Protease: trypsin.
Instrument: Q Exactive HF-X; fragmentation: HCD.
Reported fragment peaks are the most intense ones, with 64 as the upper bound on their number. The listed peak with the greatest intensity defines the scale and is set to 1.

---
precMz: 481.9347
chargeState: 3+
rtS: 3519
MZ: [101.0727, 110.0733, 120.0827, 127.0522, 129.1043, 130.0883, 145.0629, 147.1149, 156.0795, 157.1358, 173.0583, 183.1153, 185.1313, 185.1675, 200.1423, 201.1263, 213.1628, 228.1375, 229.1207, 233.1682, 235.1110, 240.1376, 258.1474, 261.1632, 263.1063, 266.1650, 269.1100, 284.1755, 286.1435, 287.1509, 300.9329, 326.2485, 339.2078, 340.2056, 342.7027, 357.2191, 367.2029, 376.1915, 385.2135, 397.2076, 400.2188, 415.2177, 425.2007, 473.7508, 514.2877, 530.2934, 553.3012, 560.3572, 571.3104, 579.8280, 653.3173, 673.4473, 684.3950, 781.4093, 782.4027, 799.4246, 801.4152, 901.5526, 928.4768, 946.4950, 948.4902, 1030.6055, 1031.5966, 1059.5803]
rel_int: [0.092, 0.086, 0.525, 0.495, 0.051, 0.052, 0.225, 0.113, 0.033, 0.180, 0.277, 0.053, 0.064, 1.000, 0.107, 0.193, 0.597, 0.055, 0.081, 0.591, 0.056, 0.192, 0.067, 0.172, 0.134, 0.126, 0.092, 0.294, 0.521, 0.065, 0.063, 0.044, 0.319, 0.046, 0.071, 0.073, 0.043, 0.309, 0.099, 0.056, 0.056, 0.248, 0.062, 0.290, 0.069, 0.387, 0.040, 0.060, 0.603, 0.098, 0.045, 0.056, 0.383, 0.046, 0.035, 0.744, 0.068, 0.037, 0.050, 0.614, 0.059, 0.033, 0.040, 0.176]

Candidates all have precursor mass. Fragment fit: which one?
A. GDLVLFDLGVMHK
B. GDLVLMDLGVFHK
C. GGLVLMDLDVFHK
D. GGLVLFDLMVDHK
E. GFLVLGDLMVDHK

Final answer: A, GDLVLFDLGVMHK. Matched fragment ions of the b and y series: 16 for A, 10 for B, 4 for C, 4 for D and 3 for E.

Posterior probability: 99%
Peak assignments: 185.1675 (int. LV-CO) | 799.4246 (y7) | 946.4950 (y8) | 571.3104 (y5) | 213.1628 (int. LV) | 233.1682 (int. LF-CO) | 120.0827 (imm F) | 286.1435 (b3) | 530.2934 (y9(2+)) | 684.3950 (y6) | 376.1915 (int. LFD) | 284.1755 (y2) | 473.7508 (y8(2+)) | 173.0583 (b2) | 415.2177 (y3) | 145.0629 (a2) | 201.1263 (int. DL-CO) | 1059.5803 (y9) | 261.1632 (int. LF) | 263.1063 (int. FD) | 266.1650 (y2-H2O) | 147.1149 (y1) | 385.2135 (b4) | 579.8280 (y10(2+)) | 269.1100 (int. MH) | 110.0733 (imm H) | 229.1207 (int. DL) | 357.2191 (a4) | 342.7027 (y6(2+)) | 514.2877 (y4) | 258.1474 (a3) | 425.2007 (int. GVMH) | 400.2188 (y7(2+)) | 235.1110 (int. FD-CO) | 397.2076 (y3-H2O) | 130.0883 (y1-NH3) | 129.1043 (y1-H2O) | 928.4768 (y8-H2O) | 781.4093 (y7-H2O) | 326.2485 (int. LVL) | 367.2029 (b4-H2O) | 782.4027 (y7-NH3)